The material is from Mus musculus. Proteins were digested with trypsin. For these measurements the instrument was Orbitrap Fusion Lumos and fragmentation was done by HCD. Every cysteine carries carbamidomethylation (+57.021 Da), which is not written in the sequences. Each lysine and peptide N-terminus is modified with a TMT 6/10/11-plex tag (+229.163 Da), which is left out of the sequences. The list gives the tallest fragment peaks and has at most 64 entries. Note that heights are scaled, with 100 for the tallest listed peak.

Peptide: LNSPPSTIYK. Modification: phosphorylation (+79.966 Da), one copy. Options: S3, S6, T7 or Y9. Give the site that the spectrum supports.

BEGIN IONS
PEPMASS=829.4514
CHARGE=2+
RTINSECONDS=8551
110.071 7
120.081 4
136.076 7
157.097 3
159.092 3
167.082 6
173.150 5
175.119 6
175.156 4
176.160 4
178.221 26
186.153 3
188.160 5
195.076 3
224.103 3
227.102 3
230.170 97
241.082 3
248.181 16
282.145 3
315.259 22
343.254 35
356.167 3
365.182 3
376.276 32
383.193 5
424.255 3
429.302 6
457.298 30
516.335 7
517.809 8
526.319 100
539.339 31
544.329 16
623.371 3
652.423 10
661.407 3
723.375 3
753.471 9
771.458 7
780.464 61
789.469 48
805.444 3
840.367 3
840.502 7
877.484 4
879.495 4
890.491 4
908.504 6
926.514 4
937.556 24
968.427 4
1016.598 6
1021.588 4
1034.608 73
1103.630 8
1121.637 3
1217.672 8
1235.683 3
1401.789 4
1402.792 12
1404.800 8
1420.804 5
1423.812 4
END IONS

Localized to S3: LNS[+79.9663]PPSTIYK. Looking at y7++ at 517.809, y6+ at 937.556 and y7+ at 1034.608, the match is with S3, not with S6. A fit to y4+ at 753.471, y6+ at 937.556 and y7+ at 1034.608 is obtained with S3 and not with T7. S3 accounts for y2+ at 539.339, y6+ at 937.556 and y7+ at 1034.608, which Y9 cannot do.

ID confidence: very high, 99%
Ion assignments:
136.076: imm. Y
230.170: tag ion
282.145: int(PPS)
315.259: a1+
343.254: b1+
376.276: y1+
383.193: int(PPST)
429.302: a2+
457.298: b2+
517.809: y7++
526.319: b3-H3PO4+
539.339: y2+
623.371: b4-H3PO4+
652.423: y3+
753.471: y4+
780.464: precursor-H3PO4++
840.502: y5+
908.504: b7-H3PO4+
937.556: y6+
1016.598: y7-H2O+
1021.588: b8-H3PO4+
1034.608: y7+
1103.630: y8-H3PO4+
1217.672: y9-H3PO4+